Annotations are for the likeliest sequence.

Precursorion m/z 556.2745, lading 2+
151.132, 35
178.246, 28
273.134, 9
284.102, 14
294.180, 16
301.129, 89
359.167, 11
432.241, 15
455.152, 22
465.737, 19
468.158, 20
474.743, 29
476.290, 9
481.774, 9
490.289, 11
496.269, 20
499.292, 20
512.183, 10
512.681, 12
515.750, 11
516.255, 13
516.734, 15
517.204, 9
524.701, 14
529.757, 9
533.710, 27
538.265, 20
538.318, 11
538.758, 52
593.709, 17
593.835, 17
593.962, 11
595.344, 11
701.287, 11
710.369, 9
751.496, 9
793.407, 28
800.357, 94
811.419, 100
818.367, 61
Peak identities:
y2: 294.180
y5: 595.344
y6: 710.369
y7: 811.419
y8^2: 474.743
b2: 301.129
b4: 517.204
b7: 818.367
y4-H2O: 476.290
y7-H2O: 793.407
y8-H2O^2: 465.737
b6-H2O: 701.287
b7-H2O: 800.357
a2: 273.134
Peptide matches:
- YHTDTTVKF 99%
Matched intensity: 52%
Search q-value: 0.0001
Order not shown by the fragments: T5-V7, K8-F9

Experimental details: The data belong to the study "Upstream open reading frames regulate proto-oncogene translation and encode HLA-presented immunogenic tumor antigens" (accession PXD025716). Derived from Homo sapiens. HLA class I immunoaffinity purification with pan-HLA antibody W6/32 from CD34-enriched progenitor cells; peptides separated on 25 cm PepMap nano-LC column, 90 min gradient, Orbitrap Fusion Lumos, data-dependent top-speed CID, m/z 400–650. The sample: material: CD34-enriched hematopoietic progenitor cells from mobilized blood; clinical group: benign (no hematological malignancy); extract: HLA class I peptides (W6/32 immunoaffinity); method: nano-LC-MS/MS, Orbitrap Fusion Lumos, CID, positive. Prep note: protease digestion skipped. Dissociation method: CID.